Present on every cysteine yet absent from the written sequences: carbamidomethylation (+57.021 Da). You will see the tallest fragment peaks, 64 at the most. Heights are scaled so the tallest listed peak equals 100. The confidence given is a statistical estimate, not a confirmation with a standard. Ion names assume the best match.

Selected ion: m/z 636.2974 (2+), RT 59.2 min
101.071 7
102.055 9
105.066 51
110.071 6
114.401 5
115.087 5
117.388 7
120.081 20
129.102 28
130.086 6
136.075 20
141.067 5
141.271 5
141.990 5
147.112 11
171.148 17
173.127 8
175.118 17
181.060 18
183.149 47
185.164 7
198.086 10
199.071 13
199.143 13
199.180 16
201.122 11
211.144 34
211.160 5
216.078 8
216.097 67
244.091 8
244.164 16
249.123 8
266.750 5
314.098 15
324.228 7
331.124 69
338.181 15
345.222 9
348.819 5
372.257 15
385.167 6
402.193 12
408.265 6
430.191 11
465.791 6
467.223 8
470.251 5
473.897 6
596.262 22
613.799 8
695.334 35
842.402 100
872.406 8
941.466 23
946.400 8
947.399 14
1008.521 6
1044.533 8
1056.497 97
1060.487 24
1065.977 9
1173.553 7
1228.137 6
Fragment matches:
175.118  y(1)+
338.181  y(2)+
467.223  y(3)+
596.262  y(4)+
695.334  y(5)+
842.402  y(6)+
941.466  y(7)+
1056.497  y(8)+
216.097  b(2)+
331.124  b(3)+
430.191  b(4)+
198.086  b(2)-H2O+
199.071  b(2)-NH3+
314.098  b(3)-NH3+
244.091  internal QD
101.071  Q immonium
102.055  E immonium
120.081  F immonium
136.075  Y immonium
Interpretation: SQDVFVEEYR (firm, 99%)
Modifications: none; Error: -2.1 ppm; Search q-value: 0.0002; Protein match: Rieske domain-containing protein (AXG93_1333s1100, A0A176WP47); Position in protein: 432-441; Taxon: Marchantia polymorpha

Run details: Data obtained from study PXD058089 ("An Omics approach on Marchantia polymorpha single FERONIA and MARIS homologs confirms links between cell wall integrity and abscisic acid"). Origin (species): Marchantia polymorpha. The sample: run type: fraction series; material: thallus with rhizoids; pooled conditions: Tak-1, Tak-2, Mpfer-1, Mpmri-1; extract: strong cation exchange fractionation; fraction: SCX fraction 6. The peptides result from digestion with trypsin. Acquisition details: instrument Q Exactive Plus, fragmentation HCD.